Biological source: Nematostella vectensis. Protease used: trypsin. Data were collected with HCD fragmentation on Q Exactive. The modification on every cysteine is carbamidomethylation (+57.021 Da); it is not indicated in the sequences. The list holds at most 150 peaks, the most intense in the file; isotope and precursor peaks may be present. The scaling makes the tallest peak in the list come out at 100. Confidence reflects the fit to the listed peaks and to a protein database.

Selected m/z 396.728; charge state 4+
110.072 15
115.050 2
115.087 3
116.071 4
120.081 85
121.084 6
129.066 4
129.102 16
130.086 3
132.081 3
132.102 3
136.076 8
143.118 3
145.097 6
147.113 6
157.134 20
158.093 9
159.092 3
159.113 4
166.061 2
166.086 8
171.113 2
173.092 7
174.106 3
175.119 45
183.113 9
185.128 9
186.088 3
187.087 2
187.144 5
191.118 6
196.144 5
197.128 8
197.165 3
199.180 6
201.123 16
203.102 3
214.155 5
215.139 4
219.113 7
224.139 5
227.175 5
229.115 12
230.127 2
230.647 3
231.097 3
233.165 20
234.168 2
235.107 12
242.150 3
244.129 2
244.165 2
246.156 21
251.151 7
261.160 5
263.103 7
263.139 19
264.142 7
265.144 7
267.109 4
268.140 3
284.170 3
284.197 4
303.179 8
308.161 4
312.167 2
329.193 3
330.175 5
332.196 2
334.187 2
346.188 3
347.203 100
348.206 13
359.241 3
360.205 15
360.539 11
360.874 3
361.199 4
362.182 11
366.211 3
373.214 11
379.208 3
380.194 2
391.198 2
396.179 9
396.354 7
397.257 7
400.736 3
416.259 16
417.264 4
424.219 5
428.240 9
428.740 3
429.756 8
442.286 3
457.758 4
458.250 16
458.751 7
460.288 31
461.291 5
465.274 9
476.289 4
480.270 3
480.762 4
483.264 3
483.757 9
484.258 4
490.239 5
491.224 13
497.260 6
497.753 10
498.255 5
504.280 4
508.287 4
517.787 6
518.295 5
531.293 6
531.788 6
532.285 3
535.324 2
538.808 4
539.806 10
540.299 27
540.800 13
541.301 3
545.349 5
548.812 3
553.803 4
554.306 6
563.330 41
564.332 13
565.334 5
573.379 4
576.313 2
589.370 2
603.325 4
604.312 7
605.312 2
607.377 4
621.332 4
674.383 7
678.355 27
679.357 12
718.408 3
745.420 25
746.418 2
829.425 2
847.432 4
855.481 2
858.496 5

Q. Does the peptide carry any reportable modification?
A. The answer is no.

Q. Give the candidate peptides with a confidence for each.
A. QIHEIKDFLITAR
Assignment confidence: high

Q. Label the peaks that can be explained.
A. 110.072 = imm H, 120.081 = imm F, 121.084 = imm F isotope, 145.097 = int TA-CO, 158.093 = y1-NH3, 173.092 = int TA, 174.106 = y3^2, 175.119 = y1, 187.144 = int IT-CO, 197.128 = int IT-H2O, 199.180 = int LI-CO, 214.155 = a2, 215.139 = int IT, 224.139 = b2-H2O, 227.175 = int LI, 230.647 = y4^2, 233.165 = int FL-CO, 234.168 = int FL-CO isotope, 235.107 = int DF-CO, 242.150 = b2, 244.129 = int KD, 246.156 = y2, 251.151 = int IH, 261.160 = int FL, 263.103 = int DF, 267.109 = int HE, 329.193 = y3-H2O, 330.175 = y3-NH3, 347.203 = y3, 348.206 = y3 isotope, 361.199 = b3-H2O, 362.182 = b3-NH3, 366.211 = b6-H2O^2, 379.208 = b3, 380.194 = int IHE, 391.198 = int KDF, 424.219 = b7-NH3^2, 460.288 = y4, 461.291 = y4 isotope, 490.239 = b4-H2O, 491.224 = b4-NH3, 497.260 = b8-H2O^2, 497.753 = b8-NH3^2, 498.255 = b8-NH3^2 isotope, 504.280 = int IKDF, 508.287 = int HEIK, 553.803 = b9-H2O^2, 554.306 = b9-H2O^2 isotope, 603.325 = b5-H2O, 604.312 = b5-NH3, 605.312 = b5-NH3 isotope, 621.332 = b5, 847.432 = b7-NH3

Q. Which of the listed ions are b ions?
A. b2, b3 and b5.

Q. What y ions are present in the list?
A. y1, y2, y3 and y4.

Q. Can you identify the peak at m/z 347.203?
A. Ion y3 is the peak at m/z 347.203: the last 3 residues (TAR), charge 1+.